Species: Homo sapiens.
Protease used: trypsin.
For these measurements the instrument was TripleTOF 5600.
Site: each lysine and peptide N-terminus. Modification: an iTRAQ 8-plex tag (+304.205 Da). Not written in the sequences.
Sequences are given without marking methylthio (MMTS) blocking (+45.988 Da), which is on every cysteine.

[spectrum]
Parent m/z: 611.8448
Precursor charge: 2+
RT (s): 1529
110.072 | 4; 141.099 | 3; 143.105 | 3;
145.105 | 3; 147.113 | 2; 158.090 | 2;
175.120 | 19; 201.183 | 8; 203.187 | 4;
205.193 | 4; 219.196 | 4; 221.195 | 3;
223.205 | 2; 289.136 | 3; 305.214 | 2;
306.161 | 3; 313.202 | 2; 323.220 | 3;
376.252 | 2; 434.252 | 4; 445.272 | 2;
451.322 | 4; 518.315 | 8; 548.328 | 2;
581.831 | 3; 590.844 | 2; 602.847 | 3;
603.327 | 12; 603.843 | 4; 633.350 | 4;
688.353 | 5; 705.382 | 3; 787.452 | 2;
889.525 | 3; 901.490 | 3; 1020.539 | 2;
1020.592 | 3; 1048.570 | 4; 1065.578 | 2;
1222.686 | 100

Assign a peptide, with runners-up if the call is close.
ERDVIMR
Assignment confidence: 0.98

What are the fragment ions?
y1+ 175.12; y2+ 306.16; y4+ 518.32; y5+ 633.35; b1+ 434.25; b3+ 705.38; b6+ 1048.57; y1-NH3+ 158.09; y2-NH3+ 289.14; b3-NH3+ 688.35; a6+ 1020.59; parent-H2O++ 602.85; parent-NH3++ 603.33; parent+ 1222.69; intact tag 305.21